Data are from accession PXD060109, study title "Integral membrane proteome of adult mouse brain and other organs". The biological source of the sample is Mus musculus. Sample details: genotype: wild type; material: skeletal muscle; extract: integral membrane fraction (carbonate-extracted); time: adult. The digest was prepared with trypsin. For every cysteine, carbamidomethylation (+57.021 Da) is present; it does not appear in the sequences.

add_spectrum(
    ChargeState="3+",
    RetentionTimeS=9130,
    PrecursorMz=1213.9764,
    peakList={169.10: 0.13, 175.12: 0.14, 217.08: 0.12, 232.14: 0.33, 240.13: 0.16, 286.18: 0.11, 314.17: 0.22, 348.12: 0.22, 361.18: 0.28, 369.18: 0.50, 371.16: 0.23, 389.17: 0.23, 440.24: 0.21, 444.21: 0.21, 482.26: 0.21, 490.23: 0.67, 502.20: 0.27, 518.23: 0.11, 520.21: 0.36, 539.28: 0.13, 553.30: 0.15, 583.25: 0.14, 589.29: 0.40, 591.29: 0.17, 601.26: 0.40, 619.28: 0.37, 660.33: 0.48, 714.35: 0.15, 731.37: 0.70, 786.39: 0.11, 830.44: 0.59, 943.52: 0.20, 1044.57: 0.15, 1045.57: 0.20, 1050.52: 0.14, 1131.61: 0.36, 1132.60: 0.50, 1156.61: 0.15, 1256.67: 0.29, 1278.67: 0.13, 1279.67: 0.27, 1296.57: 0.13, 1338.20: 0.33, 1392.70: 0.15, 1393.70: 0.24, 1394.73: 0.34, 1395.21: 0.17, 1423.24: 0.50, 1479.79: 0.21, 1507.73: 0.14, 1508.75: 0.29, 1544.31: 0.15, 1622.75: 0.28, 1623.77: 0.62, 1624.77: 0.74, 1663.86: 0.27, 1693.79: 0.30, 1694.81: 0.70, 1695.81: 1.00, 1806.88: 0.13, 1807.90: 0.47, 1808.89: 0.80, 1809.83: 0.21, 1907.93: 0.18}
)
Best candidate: (+27.99)-TALPAAELGLYSLVLSGALAYAGRGLLEASQDGAHR
Certainty: very low
Other possibilities: T(+27.99)ALPAAELGLYSLVLSGALAYAGRGLLEASQDGAHR - very low
The doubt is over which residue is modified.
Observed mass: 3638.907 Da
What each peak is for the leading candidate: 175.12 (y1), 440.24 (y4), 1050.52 (y21 2+), 1156.61 (y23 2+), 1256.67 (y25 2+), 1338.20 (y26 2+), 1394.73 (y27 2+), 1423.24 (y28 2+), 1479.79 (y29 2+), 1544.31 (y30 2+), 1663.86 (y33 2+), 314.17 (b3), 482.26 (b5), 553.30 (b6), 1392.70 (y13-NH3), 286.18 (a3), 1393.70 (y13-NH3 M+1)